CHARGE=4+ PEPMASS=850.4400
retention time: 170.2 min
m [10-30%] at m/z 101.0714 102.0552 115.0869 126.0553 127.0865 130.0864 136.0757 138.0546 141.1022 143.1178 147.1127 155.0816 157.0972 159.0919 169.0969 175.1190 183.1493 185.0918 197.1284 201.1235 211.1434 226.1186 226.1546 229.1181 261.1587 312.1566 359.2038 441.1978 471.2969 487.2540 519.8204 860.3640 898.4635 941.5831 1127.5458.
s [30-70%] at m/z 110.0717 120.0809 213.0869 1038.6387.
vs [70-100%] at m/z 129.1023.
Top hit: KPEEDSSSNQSPAATKGPGPLGPGAPPPLLFLNK [60%] / anything else [40%]
Neutral mass: 3397.731 Da
Peak assignments:
y1 147.1127
y2 261.1587
y8 941.5831
y8++ 471.2969
y9 1038.6387
y9++ 519.8204
b2 226.1546
b8 860.3640
y1-H2O 129.1023
y1-NH3 130.0864
b3-H2O++ 169.0969
int PGA 226.1186
Q immonium 101.0714
E immonium 102.0552
F immonium 120.0809

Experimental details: Organism: Homo sapiens. The sample was digested using trypsin. Fragmented by HCD.